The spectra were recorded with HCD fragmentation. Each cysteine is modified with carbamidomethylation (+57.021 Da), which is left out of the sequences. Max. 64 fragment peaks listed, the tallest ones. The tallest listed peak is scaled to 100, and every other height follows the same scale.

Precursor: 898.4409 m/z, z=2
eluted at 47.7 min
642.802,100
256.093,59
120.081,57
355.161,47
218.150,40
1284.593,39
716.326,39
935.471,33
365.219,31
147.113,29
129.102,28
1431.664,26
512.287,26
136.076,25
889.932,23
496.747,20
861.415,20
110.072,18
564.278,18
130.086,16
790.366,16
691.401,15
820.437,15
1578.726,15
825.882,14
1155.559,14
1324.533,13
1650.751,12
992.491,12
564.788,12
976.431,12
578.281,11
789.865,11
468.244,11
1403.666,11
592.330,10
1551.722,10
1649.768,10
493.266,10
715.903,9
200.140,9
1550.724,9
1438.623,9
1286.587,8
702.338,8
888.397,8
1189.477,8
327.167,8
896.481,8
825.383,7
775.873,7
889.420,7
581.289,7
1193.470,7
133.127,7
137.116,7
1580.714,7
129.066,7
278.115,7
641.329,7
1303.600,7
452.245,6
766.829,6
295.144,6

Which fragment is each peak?
147.113 = y1; 218.150 = y2; 365.219 = y3; 512.287 = y4; 641.329 = y5; 861.415 = y7; 976.431 = y8; 1303.600 = y11; 493.266 = b4; 592.330 = b5; 691.401 = b6; 820.437 = b7; 935.471 = b8; 468.244 = b8^2; 992.491 = b9; 496.747 = b9^2; 1155.559 = b10; 578.281 = b10^2; 1284.593 = b11; 642.802 = b11^2; 1431.664 = b12; 716.326 = b12^2; 1578.726 = b13; 789.865 = b13^2; 1649.768 = b14; 825.383 = b14^2; 129.102 = y1-H2O; 130.086 = y1-NH3; 200.140 = y2-H2O; 1286.587 = y11-NH3; 1550.724 = y13-H2O; 1551.722 = y13-NH3; 775.873 = y13-H2O^2; 1403.666 = a12; 889.932 = precursor-NH3^2; 295.144 = FF internal; 110.072 = immonium H; 120.081 = immonium F; 136.076 = immonium Y; 790.366 = b13^2 M+1; 825.882 = b14^2 M+1

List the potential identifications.
RAHQVVEDGYEFFAK
Match probability: 99%
Alternatives: n/a